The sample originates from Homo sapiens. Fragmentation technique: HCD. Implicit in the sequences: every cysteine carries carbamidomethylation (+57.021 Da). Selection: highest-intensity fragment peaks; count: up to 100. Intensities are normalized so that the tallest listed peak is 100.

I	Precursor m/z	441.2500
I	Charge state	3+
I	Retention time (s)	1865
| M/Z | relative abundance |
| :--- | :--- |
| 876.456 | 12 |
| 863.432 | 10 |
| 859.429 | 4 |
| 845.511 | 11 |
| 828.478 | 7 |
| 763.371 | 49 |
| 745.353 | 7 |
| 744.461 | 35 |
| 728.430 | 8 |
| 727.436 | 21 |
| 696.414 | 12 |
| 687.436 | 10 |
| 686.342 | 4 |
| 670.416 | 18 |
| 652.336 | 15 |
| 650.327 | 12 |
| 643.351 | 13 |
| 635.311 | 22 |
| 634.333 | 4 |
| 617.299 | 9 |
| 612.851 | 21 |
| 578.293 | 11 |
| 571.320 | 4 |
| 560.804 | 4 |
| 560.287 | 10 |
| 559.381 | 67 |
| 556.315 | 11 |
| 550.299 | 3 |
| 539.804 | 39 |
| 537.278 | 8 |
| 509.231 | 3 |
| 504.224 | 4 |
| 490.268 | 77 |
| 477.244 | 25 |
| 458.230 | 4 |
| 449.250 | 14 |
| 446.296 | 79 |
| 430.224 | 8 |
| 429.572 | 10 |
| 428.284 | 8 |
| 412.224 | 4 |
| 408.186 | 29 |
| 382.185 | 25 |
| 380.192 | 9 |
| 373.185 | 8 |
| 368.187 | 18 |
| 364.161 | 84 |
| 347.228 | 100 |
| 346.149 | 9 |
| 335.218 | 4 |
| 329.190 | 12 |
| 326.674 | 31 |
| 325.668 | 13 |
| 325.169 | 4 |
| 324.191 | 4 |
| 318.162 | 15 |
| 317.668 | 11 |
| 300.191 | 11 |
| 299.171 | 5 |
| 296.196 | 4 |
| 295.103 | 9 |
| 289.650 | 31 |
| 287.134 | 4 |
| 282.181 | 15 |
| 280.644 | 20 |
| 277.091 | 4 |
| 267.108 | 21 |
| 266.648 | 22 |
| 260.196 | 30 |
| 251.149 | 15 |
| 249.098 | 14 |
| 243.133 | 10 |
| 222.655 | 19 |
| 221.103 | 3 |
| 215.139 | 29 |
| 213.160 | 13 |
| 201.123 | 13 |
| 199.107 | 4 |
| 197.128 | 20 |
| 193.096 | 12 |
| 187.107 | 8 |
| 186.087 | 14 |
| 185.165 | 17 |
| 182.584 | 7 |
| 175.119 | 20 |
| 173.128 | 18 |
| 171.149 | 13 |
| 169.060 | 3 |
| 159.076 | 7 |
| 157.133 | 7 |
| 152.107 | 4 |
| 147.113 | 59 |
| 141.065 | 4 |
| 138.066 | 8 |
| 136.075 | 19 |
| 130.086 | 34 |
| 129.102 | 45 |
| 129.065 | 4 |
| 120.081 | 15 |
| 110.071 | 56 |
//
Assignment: PEHLTGQLVSLK, probability 90%
PTMs: none
Precursor mass error: -9.0 ppm
From protein: KICSTOR complex protein ITFG2 (ITFG2, Q969R8)
Protein positions: 164-175
Taxon: Homo sapiens
Explained peaks:
ion	m/z
imm. H	110.07
y1-H2O	129.10
y1-NH3	130.09
int. TG-H2O	141.07
y1	147.11
int. TG	159.08
int. SL-CO	173.13
b3^2	182.58
int. LV-CO	185.17
int. GQ	186.09
int. VS	187.11
a2	199.11
int. SL	201.12
int. LV	213.16
y4-NH3^2	215.14
int. EH-H2O	249.10
int. HL	251.15
y2	260.20
int. EH	267.11
b5-H2O^2	280.64
int. LVS-H2O	282.18
int. TGQ	287.13
b5^2	289.65
int. GQL	299.17
int. LVS	300.19
b6^2	318.16
y6-H2O^2	335.22
b3-H2O	346.15
y3	347.23
b3	364.16
b7-H2O^2	373.19
int. EHL	380.19
b7^2	382.19
y4-H2O	428.28
y4	446.30
a4	449.25
b4	477.24
a5	550.30
y5	559.38
b5-H2O	560.29
b5	578.29
y11^2	612.85
b6-H2O	617.30
b6	635.31
y6-NH3	670.42
y6	687.44
y7-NH3	727.44
y7	744.46
b7	763.37
y8-NH3	828.48
y8	845.51
b8-NH3	859.43
b8	876.46